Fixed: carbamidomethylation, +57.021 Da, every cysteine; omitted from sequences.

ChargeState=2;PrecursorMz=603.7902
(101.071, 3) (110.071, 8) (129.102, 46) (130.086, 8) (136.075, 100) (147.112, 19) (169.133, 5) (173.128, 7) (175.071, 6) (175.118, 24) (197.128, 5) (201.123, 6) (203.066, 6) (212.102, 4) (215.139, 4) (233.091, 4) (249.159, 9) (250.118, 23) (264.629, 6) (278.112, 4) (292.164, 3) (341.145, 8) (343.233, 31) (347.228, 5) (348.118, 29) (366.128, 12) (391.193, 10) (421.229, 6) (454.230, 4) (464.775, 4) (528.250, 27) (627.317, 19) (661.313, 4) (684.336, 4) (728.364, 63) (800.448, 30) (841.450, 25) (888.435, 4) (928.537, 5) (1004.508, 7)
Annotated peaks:
- 175.118: y1 +R
- 391.193: y3 +TD
- 528.250: y4 +H
- 627.317: y5 +V
- 728.364: y6 +T
- 841.450: y7 +I
- 421.229: y7 2+
- 1004.508: y8 +Y
- 203.066: b2 +DS
- 366.128: b3 +Y
- 348.118: b3-H2O
- 661.313: b6-H2O
- 175.071: a2
- 173.128: internal-TV-CO
- 197.128: internal-IT-H2O
- 201.123: internal-TV
- 215.139: internal-IT
- 110.071: Imm-H
- 136.075: Imm-Y
Putative peptide: DSYITVHTDR (near certain, 99%)
Modified residues: none
Precursor error: -1.5 ppm
Matched intensity: 61%
Bonds covered: 7 of 9
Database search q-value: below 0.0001

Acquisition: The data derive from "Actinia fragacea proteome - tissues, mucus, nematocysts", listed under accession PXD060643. This sample is of Actinia fragacea origin. Proteolysis was carried out with trypsin. MS/MS acquired on Q Exactive HF.